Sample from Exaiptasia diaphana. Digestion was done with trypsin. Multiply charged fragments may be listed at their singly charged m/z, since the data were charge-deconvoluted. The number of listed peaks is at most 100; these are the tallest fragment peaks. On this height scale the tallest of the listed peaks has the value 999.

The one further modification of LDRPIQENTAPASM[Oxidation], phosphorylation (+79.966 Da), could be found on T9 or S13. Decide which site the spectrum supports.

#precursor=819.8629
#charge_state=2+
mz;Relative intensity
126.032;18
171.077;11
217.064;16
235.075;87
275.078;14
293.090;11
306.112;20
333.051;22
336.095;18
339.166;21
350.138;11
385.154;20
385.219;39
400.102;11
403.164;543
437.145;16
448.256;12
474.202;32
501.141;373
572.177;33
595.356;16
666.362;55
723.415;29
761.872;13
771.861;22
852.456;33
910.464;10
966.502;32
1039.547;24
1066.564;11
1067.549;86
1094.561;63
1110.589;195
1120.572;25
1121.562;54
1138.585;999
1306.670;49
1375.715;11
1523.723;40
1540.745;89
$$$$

The modification must be on S13, not on T9, to fit y(4) at 501.141, b(9) at 1067.549 and b(10) at 1138.585. It sits on S13: LDRPIQENTAPAS[Phospho]M[Oxidation].

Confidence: high, 99%
Peaks accounted for:
1138.585  b(10)
403.164  y(4)-H3PO4
501.141  y(4)
1110.589  a(10)
235.075  y(2)-H3PO4
1067.549  b(9)
1121.562  b(10)-NH3
1306.670  b(12)
385.219  b(3)
572.177  y(5)
852.456  b(7)
474.202  y(5)-H3PO4
966.502  b(8)
723.415  b(6)
1120.572  b(10)-H2O
1039.547  a(9)
333.051  y(2)
306.112  y(3)-H3PO4
336.095  internal PAS[Phospho]
437.145  y(4)-CH4SO
595.356  b(5)